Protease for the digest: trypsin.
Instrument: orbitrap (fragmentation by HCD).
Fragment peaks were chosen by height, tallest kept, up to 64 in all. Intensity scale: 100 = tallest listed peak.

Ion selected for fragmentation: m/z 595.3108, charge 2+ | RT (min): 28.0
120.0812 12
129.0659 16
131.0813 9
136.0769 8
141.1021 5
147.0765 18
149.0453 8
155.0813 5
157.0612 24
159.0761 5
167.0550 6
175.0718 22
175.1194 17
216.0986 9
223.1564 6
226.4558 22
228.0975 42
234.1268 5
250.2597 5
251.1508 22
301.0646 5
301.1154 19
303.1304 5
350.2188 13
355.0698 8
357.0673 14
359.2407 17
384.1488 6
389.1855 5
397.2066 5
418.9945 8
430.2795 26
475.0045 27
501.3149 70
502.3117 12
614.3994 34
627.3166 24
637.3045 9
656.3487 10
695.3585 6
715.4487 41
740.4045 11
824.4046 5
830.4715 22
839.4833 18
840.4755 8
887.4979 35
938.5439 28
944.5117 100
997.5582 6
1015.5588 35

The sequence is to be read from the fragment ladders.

With m/z 595.3108 and charge 2+, the precursor has a neutral mass of 1188.607 Da.

Stepping through the y ions from the C-terminus, beginning from water plus a proton (19.018):
y1 175.1194: +156.1016 = R
y3 359.2407: +184.1213 = a gap consistent with A + L/I
y4 430.2795: +71.0388 = A
y5 501.3149: +71.0354 = A
y6 614.3994: +113.0845 = L/I
y7 715.4487: +101.0493 = T
y8 830.4715: +115.0228 = D
y9 887.4979: +57.0264 = G
y10 944.5117: +57.0138 = G
y11 1015.5588: +71.0471 = A
Remainder from the last y ion to MH+: 174.06 = perhaps S + S

For the b series, read from the N-terminus and start from a proton (1.007):
b2 175.0718: +174.0645 = perhaps S + S
b 303.1304: +128.0586 = a gap consistent with Q, or A + G

Partial sequence: [174.0645 Da]AGGDTLAA[184.1213 Da]R. L stands for leucine or isoleucine, which have the same mass.

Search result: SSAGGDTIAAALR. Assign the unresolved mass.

174.0645: SS, 174.064 by calculation
184.1213: AL, 184.121 by calculation
Calculated mass 1188.610 Da; observed 1188.607 Da.

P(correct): 99%
Peak annotations: y1 = 175.12 | y3 = 359.24 | y4 = 430.28 | y5 = 501.31 | y6 = 614.40 | y7 = 715.45 | y8 = 830.47 | y9 = 887.50 | y10 = 944.51 | y11 = 1015.56 | b2 = 175.07 | b4 = 303.13 | b2-H2O = 157.06 | b3-H2O = 228.10 | a2 = 147.08 | int. AG = 129.07 | int. SA-CO = 131.08 | int. SA = 159.08 | int. SAG = 216.10 | int. AGGD = 301.12